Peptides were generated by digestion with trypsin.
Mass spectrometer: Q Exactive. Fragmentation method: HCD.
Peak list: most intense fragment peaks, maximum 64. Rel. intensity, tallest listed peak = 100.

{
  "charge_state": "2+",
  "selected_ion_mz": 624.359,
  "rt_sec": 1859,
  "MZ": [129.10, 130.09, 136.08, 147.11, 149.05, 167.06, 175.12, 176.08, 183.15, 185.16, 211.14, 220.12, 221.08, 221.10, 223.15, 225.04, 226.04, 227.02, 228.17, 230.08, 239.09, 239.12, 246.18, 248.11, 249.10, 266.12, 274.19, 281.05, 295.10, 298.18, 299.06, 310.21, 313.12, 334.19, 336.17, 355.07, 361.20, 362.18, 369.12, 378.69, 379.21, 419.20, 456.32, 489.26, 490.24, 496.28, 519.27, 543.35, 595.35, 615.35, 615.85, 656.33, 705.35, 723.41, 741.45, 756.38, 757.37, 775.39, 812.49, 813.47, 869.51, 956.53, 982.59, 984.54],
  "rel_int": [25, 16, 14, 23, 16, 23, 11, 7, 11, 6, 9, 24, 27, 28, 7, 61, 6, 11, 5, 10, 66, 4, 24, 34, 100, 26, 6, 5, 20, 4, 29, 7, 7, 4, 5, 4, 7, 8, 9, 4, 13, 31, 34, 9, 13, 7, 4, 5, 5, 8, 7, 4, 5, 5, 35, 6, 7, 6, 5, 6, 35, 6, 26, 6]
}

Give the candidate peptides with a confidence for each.
QHIGAPTSPIVK (near certain)

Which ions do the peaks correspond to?
129.10 y(1)-18, 130.09 y(1)-17, 147.11 y(1), 183.15 int. PI-28, 211.14 int. PI, 228.17 y(2)-18, 246.18 y(2), 248.11 b(2)-18, 249.10 b(2)-17, 266.12 b(2), 298.18 int. SPI, 310.21 int. PIV, 361.20 b(3)-18, 362.18 b(3)-17, 379.21 b(3), 419.20 b(4)-17, 456.32 y(4), 489.26 b(5)-18, 490.24 b(5)-17, 496.28 int. PTSPI, 543.35 y(5), 595.35 int. PTSPIV, 615.35 p-18^2, 615.85 p-17^2, 741.45 y(7), 812.49 y(8), 869.51 y(9), 982.59 y(10)

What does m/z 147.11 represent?
mz=147.11; ion=y(1); description=the last residue (K), charge 1+

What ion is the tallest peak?
The peak at m/z 249.10 comes from b(2)-17, that is, the first 2 residues (QH), charge 1+ after loss of ammonia.

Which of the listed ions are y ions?
y1, y2, y4, y5, y7, y8, y9 and y10.

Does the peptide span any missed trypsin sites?
Missed cleavages: none.